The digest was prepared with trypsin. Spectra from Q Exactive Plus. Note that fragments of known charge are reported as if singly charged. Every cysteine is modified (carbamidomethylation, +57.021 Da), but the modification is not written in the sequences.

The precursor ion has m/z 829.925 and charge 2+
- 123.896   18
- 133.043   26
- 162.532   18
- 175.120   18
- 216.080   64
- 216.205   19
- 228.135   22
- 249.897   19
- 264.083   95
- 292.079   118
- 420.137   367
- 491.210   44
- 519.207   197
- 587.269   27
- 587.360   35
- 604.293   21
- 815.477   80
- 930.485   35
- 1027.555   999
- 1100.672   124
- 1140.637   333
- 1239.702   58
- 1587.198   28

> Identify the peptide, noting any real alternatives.
CMQVLPDIDNKVAR
Estimated confidence: 0.99

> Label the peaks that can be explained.
| m/z | ion |
|---|---|
| 133.043 | a(1) |
| 175.120 | y(1) |
| 228.135 | int QV |
| 264.083 | a(2) |
| 292.079 | b(2) |
| 420.137 | b(3) |
| 491.210 | a(4) |
| 519.207 | b(4) |
| 587.360 | y(5) |
| 815.477 | y(7) |
| 1027.555 | y(9) |
| 1140.637 | y(10) |
| 1239.702 | y(11) |

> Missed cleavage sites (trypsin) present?
Total missed: 1 (after K11).

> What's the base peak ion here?
For m/z 1027.555, the assignment is y(9): the last 9 residues (PDIDNKVAR), charge 1+.

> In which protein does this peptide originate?
NH(3)-dependent NAD(+) synthetase (nadE, A0A060HL98), residues 117 to 130.

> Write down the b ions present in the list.
b2, b3 and b4.